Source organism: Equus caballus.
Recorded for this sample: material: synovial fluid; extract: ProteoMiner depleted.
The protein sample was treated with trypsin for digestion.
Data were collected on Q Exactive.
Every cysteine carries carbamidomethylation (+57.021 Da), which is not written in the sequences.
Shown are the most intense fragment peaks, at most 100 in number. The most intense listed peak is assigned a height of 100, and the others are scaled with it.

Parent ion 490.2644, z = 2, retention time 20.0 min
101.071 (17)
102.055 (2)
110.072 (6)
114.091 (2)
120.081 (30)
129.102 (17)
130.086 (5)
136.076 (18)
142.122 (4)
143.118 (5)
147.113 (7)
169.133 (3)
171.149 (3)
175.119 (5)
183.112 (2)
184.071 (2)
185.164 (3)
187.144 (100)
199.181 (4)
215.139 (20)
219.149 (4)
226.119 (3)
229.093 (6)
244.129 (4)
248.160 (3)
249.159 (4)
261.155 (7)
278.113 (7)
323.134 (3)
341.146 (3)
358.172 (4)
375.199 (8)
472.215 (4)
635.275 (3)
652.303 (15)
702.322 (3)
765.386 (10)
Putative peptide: TLIYNNNK - firm, 99%
Modified residues: none | Monoisotopic mass: 978.5134 Da | Precursor mass error: +0.8 ppm | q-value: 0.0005 | Protein's organism: Equus caballus | Precursor neutral mass: 978.514 Da | Residues the ladder does not order: T1-L2, Y4-N5
Explained peaks: 147.113 = y1 | 261.155 = y2 | 375.199 = y3 | 652.303 = y5 | 765.386 = y6 | 215.139 = b2 | 129.102 = y1-H2O | 130.086 = y1-NH3 | 244.129 = y2-NH3 | 358.172 = y3-NH3 | 472.215 = y4-NH3 | 635.275 = y5-NH3 | 187.144 = a2 | 229.093 = internal NN | 278.113 = internal YN | 136.076 = Y immonium